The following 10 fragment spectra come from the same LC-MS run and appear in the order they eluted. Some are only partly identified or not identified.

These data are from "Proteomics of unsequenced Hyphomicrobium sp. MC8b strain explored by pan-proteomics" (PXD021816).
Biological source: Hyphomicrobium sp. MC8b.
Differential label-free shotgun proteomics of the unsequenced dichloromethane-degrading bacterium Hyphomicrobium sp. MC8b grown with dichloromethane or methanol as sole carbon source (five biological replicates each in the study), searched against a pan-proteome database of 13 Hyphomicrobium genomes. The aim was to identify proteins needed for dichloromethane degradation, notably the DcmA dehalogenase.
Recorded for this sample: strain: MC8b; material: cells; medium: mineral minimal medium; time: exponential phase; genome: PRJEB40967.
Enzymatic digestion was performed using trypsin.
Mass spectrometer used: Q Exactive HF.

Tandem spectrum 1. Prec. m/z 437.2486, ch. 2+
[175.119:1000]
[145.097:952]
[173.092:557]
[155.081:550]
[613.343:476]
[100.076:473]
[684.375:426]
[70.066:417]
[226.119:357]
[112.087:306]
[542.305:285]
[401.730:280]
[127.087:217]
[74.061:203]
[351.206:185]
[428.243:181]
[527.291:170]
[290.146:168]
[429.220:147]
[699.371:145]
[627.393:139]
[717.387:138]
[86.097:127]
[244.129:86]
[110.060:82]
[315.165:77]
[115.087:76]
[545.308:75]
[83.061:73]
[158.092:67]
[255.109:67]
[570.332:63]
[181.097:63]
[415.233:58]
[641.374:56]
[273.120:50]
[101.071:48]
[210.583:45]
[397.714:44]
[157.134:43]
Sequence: ATAALRDR
Certainty: 0.95
Close rivals: none found
Chemical formula: C35H64N14O12 | Precursor error: -0.2 ppm | Bond coverage: 6 of 7 | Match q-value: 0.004 | Residues whose order the peaks leave open: L5-R6
Annotation: 74.06: imm. T; 86.10: imm. L/I; 112.09: imm. R-NH3; 145.10: a2; 155.08: b2-H2O; 158.09: y1-NH3; 173.09: b2; 175.12: y1; 226.12: b3-H2O; 244.13: b3; 273.12: y2-NH3; 290.15: y2; 315.17: b4; 351.21: y6++; 401.73: y7++; 429.22: y3-NH3; 542.31: y4-NH3; 613.34: y5-NH3; 684.38: y6-NH3; 699.37: b7

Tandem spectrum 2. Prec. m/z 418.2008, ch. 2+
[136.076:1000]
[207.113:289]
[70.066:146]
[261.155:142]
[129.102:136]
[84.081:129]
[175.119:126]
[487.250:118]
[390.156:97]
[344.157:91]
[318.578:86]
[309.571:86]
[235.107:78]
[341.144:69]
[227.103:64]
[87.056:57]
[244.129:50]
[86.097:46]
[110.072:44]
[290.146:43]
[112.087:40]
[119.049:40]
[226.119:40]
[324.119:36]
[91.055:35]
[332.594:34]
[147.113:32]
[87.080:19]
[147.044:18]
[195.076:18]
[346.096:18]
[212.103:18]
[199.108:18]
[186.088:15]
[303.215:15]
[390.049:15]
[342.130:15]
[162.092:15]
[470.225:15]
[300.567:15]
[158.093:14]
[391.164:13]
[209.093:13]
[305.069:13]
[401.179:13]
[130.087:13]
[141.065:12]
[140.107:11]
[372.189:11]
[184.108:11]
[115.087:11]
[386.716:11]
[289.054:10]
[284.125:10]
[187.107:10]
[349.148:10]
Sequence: none found

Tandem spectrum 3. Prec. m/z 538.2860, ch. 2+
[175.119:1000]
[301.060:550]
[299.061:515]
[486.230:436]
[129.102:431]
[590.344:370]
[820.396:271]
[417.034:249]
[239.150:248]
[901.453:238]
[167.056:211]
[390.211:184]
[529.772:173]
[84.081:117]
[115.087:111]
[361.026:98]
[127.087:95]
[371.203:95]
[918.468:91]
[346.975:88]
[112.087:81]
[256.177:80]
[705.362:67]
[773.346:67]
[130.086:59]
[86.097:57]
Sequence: unassigned

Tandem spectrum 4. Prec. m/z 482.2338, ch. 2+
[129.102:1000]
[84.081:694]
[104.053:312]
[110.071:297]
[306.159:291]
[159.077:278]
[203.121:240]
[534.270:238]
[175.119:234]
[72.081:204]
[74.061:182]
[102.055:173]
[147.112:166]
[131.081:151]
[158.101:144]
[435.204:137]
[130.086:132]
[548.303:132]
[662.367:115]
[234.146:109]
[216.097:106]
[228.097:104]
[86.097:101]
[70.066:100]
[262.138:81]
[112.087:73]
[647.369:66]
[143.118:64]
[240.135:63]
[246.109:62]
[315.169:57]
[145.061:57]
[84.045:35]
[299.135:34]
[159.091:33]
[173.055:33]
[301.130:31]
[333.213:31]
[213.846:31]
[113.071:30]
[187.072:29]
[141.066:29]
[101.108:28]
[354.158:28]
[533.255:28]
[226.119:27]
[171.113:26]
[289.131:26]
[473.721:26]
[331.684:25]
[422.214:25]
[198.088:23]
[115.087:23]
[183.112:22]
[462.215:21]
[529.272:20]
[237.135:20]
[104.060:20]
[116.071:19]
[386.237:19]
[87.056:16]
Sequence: DGEKVEMR
Certainty: 0.85
Close rivals: another sequence or form (0.15)
Chemical formula: C38H66N12O15S | Precursor error: +4.1 ppm | Bond coverage: 6 of 7 | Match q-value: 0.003 | Residues whose order the peaks leave open: D1-G2
Annotation: 72.08: imm. V; 84.05: imm. E-H2O; 84.08: imm. K-NH3; 101.11: imm. K; 102.06: imm. E; 104.05: imm. M; 112.09: imm. R-NH3; 145.06: a2; 173.06: b2; 175.12: y1; 289.13: y2-NH3; 306.16: y2; 315.17: int GEK; 331.68: y5++; 435.20: y3; 473.72: precursor-NH3++; 529.27: b5; 534.27: y4; 662.37: y5

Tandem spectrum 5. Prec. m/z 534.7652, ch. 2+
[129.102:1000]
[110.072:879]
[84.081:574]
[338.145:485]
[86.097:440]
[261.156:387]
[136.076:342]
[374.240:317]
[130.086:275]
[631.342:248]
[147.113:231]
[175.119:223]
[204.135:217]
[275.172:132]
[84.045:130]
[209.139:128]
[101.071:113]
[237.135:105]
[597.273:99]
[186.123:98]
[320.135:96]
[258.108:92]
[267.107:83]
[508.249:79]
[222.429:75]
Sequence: no peptide assigned

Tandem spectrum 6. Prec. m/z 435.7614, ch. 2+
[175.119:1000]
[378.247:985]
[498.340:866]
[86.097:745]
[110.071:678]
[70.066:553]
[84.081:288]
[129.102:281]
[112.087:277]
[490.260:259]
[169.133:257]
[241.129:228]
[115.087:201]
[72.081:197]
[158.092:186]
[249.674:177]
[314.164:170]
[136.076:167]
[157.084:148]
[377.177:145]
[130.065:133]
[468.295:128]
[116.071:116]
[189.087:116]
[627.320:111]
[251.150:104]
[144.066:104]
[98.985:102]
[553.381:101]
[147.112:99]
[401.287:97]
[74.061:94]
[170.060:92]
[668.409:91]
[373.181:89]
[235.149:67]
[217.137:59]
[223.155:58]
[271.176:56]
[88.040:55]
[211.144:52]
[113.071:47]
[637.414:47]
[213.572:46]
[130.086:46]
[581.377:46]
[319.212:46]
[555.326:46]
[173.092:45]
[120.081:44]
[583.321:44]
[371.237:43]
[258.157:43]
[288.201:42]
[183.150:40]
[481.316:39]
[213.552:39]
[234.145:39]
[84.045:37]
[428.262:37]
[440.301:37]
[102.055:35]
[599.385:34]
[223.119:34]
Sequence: DTRPLLR
Certainty: 0.75
Close rivals: another sequence or form (0.25)
Annotation: 70.07: imm. P; 74.06: imm. T; 86.10: imm. L/I; 88.04: a1; 112.09: imm. R-NH3; 158.09: y1-NH3; 175.12: y1; 183.15: int PL-CO; 189.09: a2; 211.14: int PL; 249.67: y4++; 258.16: int TR; 271.18: y2-NH3; 288.20: y2; 319.21: y5-NH3++; 373.18: b3; 378.25: y6++; 401.29: y3; 468.30: int TRPL; 481.32: y4-NH3; 498.34: y4; 555.33: a5; 583.32: b5; 637.41: y5-NH3

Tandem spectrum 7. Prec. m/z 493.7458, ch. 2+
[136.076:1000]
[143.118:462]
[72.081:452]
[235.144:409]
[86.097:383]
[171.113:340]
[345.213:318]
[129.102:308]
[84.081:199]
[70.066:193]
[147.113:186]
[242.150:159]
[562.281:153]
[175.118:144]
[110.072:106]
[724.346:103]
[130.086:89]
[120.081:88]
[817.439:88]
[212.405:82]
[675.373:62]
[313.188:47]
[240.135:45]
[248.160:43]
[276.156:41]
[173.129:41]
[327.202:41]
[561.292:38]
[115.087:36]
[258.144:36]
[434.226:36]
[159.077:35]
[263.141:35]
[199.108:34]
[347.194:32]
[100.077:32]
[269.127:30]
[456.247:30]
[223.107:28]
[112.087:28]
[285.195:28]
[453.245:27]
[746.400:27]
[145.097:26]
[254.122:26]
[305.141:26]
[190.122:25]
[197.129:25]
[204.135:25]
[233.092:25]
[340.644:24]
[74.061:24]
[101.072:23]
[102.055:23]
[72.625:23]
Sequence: YVYSEPTK
Certainty: 0.75
Close rivals: another sequence or form (0.25)
Annotation: 70.07: imm. P; 72.08: imm. V; 74.06: imm. T; 84.08: imm. K-NH3; 102.06: imm. E; 129.10: y1-H2O; 130.09: y1-NH3; 136.08: imm. Y; 147.11: y1; 171.11: int PT-CO; 199.11: int PT; 235.14: a2; 248.16: y2; 263.14: b2; 327.20: y3-H2O; 345.21: y3; 456.25: y4-H2O; 561.29: y5; 724.35: y6

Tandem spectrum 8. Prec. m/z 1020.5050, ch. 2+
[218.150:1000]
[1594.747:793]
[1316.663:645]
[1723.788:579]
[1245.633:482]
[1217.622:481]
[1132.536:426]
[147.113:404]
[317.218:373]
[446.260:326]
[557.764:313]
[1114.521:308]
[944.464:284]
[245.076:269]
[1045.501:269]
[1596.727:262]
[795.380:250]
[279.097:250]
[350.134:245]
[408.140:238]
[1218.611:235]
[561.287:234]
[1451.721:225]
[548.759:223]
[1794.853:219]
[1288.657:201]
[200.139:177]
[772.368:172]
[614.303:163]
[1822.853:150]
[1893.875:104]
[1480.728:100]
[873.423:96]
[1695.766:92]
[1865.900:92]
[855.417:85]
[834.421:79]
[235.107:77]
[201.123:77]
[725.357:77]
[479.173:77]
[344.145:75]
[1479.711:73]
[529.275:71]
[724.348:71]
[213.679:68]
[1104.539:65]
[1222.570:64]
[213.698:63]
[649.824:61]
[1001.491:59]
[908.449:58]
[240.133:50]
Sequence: no confident match

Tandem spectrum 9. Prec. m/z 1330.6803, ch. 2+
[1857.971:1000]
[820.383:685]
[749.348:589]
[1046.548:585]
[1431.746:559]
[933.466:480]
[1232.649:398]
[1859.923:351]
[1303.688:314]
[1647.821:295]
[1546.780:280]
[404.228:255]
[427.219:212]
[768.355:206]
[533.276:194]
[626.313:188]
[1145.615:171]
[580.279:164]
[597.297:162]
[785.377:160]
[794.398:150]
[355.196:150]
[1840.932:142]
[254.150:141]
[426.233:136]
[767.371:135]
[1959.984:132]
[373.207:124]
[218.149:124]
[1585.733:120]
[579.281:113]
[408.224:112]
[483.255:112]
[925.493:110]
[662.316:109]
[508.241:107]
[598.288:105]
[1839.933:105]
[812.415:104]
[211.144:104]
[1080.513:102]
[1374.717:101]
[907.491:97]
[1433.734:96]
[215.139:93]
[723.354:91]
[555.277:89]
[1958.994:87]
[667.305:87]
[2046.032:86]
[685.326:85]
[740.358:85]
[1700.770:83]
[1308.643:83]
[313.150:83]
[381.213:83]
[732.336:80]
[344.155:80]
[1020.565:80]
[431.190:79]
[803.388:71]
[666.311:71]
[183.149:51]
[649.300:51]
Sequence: not identified

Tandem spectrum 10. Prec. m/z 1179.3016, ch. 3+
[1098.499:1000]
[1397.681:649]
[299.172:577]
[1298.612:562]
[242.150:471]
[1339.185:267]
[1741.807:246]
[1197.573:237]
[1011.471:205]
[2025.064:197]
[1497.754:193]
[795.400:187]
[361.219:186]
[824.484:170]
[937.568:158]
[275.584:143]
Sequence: not identified